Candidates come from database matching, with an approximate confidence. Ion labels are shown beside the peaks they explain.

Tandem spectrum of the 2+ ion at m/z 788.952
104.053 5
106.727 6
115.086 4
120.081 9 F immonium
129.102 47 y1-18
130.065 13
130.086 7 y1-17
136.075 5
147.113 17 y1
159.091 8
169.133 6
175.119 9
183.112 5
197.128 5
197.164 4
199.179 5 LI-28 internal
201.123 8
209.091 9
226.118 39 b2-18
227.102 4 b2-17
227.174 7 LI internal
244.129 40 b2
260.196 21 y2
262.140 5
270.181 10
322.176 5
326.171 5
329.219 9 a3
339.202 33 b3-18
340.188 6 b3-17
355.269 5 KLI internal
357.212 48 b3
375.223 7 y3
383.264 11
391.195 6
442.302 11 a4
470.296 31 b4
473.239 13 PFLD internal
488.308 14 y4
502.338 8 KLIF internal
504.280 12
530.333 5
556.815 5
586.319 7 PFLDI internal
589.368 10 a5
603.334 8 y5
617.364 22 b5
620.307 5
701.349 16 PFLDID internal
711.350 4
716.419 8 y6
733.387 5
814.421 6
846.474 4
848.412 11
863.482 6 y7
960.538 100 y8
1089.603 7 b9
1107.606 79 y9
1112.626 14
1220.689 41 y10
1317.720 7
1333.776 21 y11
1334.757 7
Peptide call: DKLIFPFLDIDLK, probability 99%
Molecular formula: C77H121N15O20 | Theoretical neutral mass: 1575.8912 Da | Share of listed intensity explained: 77% | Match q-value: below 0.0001

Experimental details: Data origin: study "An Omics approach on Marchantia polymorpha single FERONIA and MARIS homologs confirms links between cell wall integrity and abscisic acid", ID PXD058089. This sample is of Marchantia polymorpha origin. The sample: run type: fraction series; material: thallus with rhizoids; pooled conditions: Tak-1, Tak-2, Mpfer-1, Mpmri-1; extract: strong cation exchange fractionation; fraction: SCX fraction 8. For digestion, trypsin was used. Spectra from Q Exactive Plus, fragmentation method HCD.